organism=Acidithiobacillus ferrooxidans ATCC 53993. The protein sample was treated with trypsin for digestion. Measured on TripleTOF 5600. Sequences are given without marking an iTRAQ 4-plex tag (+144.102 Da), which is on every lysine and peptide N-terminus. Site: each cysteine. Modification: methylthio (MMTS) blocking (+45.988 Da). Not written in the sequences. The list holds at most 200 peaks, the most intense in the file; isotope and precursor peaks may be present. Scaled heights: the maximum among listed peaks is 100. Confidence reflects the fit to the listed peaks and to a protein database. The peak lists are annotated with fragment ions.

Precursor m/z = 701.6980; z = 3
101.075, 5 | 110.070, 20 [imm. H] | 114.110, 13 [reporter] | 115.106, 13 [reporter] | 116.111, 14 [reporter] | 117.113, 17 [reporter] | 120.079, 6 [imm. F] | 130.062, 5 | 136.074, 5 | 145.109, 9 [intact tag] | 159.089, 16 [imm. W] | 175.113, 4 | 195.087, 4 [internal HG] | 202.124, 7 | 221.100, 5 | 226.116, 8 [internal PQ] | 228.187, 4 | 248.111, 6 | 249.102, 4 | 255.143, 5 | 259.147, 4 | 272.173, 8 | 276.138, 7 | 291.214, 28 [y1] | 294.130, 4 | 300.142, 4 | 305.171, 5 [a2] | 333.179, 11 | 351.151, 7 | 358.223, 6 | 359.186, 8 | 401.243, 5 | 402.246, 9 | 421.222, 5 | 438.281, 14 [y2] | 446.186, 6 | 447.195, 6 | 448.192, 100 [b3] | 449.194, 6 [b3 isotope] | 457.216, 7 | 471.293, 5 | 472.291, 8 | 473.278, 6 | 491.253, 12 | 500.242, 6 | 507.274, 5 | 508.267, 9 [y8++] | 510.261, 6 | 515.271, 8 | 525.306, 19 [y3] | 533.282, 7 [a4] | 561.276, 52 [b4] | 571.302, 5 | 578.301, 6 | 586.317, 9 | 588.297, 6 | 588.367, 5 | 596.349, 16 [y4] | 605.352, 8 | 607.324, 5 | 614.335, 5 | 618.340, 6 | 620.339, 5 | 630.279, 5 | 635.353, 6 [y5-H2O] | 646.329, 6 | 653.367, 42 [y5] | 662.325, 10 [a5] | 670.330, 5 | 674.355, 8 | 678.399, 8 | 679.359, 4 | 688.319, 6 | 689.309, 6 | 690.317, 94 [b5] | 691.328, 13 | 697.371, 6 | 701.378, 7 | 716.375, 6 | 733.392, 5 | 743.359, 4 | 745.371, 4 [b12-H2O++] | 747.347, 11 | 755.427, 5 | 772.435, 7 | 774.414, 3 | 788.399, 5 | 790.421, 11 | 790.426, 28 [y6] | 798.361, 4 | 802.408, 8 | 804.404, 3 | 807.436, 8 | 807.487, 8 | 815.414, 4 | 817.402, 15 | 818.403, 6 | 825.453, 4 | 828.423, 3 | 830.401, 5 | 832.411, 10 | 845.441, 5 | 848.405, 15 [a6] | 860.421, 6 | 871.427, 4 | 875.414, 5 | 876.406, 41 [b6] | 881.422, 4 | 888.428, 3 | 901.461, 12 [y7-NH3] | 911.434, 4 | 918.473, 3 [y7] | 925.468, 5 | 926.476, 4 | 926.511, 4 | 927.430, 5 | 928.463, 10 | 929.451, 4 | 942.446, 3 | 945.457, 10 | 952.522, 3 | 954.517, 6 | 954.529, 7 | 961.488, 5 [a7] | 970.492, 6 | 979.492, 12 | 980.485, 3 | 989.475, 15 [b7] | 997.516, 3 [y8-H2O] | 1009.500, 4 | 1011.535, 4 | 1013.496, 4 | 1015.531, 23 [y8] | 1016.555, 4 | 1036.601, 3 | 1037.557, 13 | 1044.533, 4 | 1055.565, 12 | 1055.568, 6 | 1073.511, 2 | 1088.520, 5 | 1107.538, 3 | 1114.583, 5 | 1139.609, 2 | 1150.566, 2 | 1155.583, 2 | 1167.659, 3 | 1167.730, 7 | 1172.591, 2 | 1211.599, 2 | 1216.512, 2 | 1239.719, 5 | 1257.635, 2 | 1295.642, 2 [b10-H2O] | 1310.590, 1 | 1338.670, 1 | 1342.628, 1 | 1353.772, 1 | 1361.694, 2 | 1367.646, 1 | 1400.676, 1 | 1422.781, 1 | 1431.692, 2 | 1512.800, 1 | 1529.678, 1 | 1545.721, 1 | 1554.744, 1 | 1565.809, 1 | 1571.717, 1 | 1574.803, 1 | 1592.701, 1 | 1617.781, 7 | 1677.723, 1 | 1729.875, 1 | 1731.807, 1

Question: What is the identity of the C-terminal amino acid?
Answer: K = lysine.

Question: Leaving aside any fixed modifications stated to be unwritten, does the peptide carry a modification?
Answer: No.

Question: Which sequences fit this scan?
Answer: GMDIEWIVPQHGASFK, 99%

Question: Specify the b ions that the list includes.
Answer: b3, b4, b5, b6 and b7.

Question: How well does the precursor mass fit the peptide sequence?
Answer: The m/z calculates to 701.7027, so the error is -6.7 ppm.

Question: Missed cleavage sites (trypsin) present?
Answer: Zero.

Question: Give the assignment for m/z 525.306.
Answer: The annotation at m/z 525.306 is y3, which stands for the last 3 residues (SFK), charge 1+.